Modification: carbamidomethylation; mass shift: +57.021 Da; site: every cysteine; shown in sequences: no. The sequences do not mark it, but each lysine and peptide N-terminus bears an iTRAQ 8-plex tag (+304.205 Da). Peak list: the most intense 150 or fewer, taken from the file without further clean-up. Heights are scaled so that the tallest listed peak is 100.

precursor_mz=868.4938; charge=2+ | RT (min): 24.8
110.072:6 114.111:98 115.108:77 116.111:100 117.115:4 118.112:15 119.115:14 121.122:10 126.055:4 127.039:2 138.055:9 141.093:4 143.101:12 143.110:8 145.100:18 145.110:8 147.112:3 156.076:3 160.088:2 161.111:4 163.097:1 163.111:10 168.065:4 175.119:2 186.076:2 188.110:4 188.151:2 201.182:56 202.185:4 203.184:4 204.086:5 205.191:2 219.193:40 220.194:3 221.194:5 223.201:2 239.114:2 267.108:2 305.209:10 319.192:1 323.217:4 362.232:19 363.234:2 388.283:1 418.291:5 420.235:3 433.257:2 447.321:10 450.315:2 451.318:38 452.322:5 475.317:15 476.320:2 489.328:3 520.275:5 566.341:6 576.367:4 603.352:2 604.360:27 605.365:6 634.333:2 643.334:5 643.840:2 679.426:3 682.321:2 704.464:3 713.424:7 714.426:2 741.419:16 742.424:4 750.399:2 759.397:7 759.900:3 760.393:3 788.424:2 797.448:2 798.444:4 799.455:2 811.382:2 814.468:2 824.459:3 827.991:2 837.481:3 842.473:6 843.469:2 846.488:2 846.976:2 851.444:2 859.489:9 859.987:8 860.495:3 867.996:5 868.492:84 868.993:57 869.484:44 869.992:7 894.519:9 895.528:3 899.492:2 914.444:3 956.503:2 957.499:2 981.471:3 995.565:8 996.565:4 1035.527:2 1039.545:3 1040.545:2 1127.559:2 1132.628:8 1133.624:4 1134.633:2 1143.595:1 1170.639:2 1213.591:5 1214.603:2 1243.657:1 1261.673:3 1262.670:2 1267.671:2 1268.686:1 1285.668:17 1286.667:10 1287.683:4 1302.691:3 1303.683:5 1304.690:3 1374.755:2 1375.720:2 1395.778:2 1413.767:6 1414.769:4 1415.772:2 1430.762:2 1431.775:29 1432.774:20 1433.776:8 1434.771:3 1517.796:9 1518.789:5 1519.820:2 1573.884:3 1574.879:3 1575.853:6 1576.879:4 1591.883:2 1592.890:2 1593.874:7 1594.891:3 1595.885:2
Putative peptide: GLEHTGGTLDK (0.99)
PTMs: only the fixed ones; Formula: C61[13C]14H126N20[15N]2O24; Precursor mass error: +0.3 ppm; Backbone bonds with an ion: 10 of 10; Protein match: Spermatogonial stem-cell renewal factor (C7M84_019389, A0A3R7P724); Stretches of unproven order: none
Fragment annotation: y1 (451.318); y2 (566.341); y3 (679.426); y6 (894.519); y7 (995.565); y8 (1132.628); y9 (1261.673); y10 (1374.755); b1 (362.232); b2 (475.317); b3 (604.360); b4 (741.419); b5 (842.473); b6 (899.492); b7 (956.503); b9 (1170.639); b10 (1285.668); b10^2 (643.334); y9-H2O (1243.657); b5-H2O (824.459); b8-H2O (1039.545); b8-H2O^2 (520.275); b10-H2O (1267.671); b10-H2O^2 (634.333); a2 (447.321); a3 (576.367); a4 (713.424); a5 (814.468); parent-H2O^2 (859.489); parent^2 (868.492); imm. H (110.072); tag reporter (114.111); tag reporter (115.108); tag reporter (116.111); tag reporter (117.115); tag reporter (118.112); tag reporter (119.115); tag reporter (121.122); b1 13C (363.234); y1 13C (452.322); b2 13C (476.320); b3 13C (605.365); b10^2 13C (643.840); a4 13C (714.426); b4 13C (742.424); b5 13C (843.469); parent-H2O^2 13C (859.987); parent-H2O^2 13C2 (860.495); parent^2 13C (868.993); y6 13C (895.528); b7 13C (957.499); y7 13C (996.565); b8-H2O 13C (1040.545); y8 13C (1133.624); y8 13C2 (1134.633); y9 13C (1262.670); b10 13C (1286.667)

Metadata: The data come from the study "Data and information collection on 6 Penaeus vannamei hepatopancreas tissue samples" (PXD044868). Sample source (organism): Penaeus vannamei. Conditions of this sample: material: hepatopancreas; treatment: white spot syndrome virus infection; time: 12 h post infection. The sample was digested using trypsin. Spectra from Q Exactive HF.